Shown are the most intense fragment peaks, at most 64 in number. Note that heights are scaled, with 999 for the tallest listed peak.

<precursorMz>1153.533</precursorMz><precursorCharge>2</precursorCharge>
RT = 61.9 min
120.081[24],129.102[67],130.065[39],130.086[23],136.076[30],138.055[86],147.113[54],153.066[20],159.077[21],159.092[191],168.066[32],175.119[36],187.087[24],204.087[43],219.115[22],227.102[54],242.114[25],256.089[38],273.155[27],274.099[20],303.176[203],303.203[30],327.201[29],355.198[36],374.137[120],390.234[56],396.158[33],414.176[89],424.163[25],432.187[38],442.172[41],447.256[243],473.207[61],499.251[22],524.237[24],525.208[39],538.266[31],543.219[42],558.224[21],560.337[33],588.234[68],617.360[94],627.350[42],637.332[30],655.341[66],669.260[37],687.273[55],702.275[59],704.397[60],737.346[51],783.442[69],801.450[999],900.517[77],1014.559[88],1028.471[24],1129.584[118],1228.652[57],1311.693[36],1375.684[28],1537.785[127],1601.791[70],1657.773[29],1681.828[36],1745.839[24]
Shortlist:
#1 EGSWTGSPEM[+15.9949]VDNVPSGIGSGVK - 99%
Molecular formula: C97H152N26O37S | Calculated mass: 2305.0532 Da | Share of listed intensity explained: 74% | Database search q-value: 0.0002 | Source protein: Conserved domain protein (TDE_2566, Q73JZ9) | Location: 217-239
Labelled peaks: 129.102 -> y1-H2O, 130.086 -> y1-NH3, 147.113 -> y1, 159.077 -> a2, 159.092 -> imm W, 227.102 -> internal-PE, 242.114 -> internal-GSP, 256.089 -> b3-H2O, 274.099 -> b3, 303.203 -> y3, 355.198 -> internal-PSGI, 374.137 -> internal-PEM[+15.9949], 390.234 -> y4, 432.187 -> internal-GSWT, 442.172 -> b4-H2O, 447.256 -> y5, 473.207 -> internal-PEM[+15.9949]V, 499.251 -> internal-PSGIGS, 543.219 -> b5-H2O, 560.337 -> y6, 588.234 -> internal-PEM[+15.9949]VD, 617.360 -> y7, 687.273 -> b7-H2O, 702.275 -> internal-PEM[+15.9949]VDN, 704.397 -> y8, 783.442 -> y9-H2O, 801.450 -> y9, 900.517 -> y10, 1014.559 -> y11, 1129.584 -> y12, 1228.652 -> y13, 1311.693 -> y14-CH4SO, 1375.684 -> y14, 1537.785 -> y16-CH4SO, 1601.791 -> y16, 1681.828 -> y18-CH4SO, 1745.839 -> y18

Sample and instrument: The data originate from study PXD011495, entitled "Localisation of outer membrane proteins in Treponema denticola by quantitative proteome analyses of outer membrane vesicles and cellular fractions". Sample: Treponema denticola ATCC 35405. Sample conditions: strain: ATCC 35405. For digestion, trypsin was used. The data come from Q Exactive.